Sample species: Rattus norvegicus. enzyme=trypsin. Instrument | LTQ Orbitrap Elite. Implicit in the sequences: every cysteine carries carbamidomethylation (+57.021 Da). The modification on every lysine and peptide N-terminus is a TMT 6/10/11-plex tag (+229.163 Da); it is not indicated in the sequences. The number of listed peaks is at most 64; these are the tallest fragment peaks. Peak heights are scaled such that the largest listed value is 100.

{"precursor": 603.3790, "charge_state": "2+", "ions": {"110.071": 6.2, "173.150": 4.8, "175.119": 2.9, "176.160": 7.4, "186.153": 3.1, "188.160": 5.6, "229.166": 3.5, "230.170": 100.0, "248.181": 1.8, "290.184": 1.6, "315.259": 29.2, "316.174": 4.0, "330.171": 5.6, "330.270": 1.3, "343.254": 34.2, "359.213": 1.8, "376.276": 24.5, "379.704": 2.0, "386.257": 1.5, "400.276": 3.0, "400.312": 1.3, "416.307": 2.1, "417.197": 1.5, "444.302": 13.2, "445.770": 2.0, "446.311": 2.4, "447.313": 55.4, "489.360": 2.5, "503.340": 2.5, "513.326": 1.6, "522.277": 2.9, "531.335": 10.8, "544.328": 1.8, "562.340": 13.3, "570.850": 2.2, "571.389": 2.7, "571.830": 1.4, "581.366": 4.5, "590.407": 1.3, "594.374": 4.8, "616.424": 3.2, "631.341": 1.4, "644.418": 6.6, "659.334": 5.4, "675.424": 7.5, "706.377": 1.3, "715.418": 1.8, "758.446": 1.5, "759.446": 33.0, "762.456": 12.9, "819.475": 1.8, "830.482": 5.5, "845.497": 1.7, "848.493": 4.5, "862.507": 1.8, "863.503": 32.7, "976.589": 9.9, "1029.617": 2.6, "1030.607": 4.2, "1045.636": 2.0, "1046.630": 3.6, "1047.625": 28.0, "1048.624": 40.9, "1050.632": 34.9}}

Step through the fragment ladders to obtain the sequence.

The precursor sits at m/z 603.3790 with charge 2+, so the neutral mass is 1204.743 Da.

y ions in order from the C-terminus, measured from water plus a proton (19.018):
y1 376.276: +357.258 = K(+229.16)
y2 447.313: +71.037 = A
y3 562.340: +115.027 = D
y4 675.424: +113.084 = L/I
y5 762.456: +87.032 = S
y6 863.503: +101.047 = T
Going from the last y ion to the whole peptide (MH+): 342.25 = L/I with the terminal +229.16

In the b series, reading runs from the N-terminus and begins at a proton (1.007):
b1 343.254: +342.247 = L/I with the terminal +229.16
b2 444.302: +101.048 = T
b3 531.335: +87.033 = S
b4 644.418: +113.083 = L/I
b5 759.446: +115.028 = D
b6 830.482: +71.036 = A
Beyond the last b ion, up to the whole peptide (MH+, less water): 357.26 = K(+229.16)

The matched peptide reads ITSLDAK and has a calculated mass of 1204.743 Da. The ladders do not distinguish L from I.

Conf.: 99%
Ions assigned:
| m/z | ion |
|---|---|
| 230.170 | tag ion |
| 447.313 | y2 |
| 343.254 | b1 |
| 759.446 | b5 |
| 863.503 | y6 |
| 315.259 | a1 |
| 376.276 | y1 |
| 562.340 | y3 |
| 444.302 | b2 |
| 762.456 | y5 |
| 531.335 | b3 |
| 675.424 | y4 |
| 644.418 | b4 |
| 830.482 | b6 |
| 594.374 | precursor-H2O^2 |
| 616.424 | a4 |
| 503.340 | a3 |
| 416.307 | a2 |
| 544.328 | y3-H2O |
| 845.497 | y6-H2O |
| 513.326 | b3-H2O |
| 417.197 | internal-TSLD |